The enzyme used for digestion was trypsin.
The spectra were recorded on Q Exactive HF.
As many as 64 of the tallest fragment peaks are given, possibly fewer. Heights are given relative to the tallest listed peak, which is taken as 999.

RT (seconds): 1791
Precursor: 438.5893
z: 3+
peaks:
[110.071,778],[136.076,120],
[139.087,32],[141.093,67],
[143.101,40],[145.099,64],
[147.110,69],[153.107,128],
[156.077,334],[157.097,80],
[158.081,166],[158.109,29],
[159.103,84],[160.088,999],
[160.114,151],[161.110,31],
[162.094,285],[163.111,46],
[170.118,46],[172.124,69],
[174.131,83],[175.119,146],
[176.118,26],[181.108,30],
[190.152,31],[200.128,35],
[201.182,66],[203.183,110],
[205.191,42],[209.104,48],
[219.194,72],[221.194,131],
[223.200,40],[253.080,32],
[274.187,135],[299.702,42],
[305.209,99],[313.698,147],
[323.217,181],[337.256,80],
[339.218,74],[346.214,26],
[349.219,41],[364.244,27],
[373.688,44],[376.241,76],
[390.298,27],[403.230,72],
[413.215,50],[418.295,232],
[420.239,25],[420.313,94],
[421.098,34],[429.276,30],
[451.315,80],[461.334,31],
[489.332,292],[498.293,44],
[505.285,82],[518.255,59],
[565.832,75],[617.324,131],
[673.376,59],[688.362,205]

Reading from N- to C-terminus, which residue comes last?
R, that is, arginine.

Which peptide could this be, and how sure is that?
[iTRAQ8plex]-LAHAVDQ[Deamidated]VR (prob. 0.99)

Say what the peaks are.
110.07 -> immonium H | 489.33 -> b2 | 418.30 -> b1 | 688.36 -> y6 | 313.70 -> b3++ | 175.12 -> y1 | 274.19 -> y2 | 617.32 -> y5 | 403.23 -> y3 | 518.26 -> y4 | 413.22 -> y7++ | 349.22 -> b4++ | 461.33 -> a2 | 390.30 -> a1

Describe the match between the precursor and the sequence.
Error in ppm: +4.2 (calculated m/z 438.5875).

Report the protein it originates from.
Uncharacterized protein (C7M84_001778, A0A423TSV4), residues 44 to 52.

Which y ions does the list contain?
y1, y2, y3, y4, y5, y6 and y7.

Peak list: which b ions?
b1, b2, b3 and b4.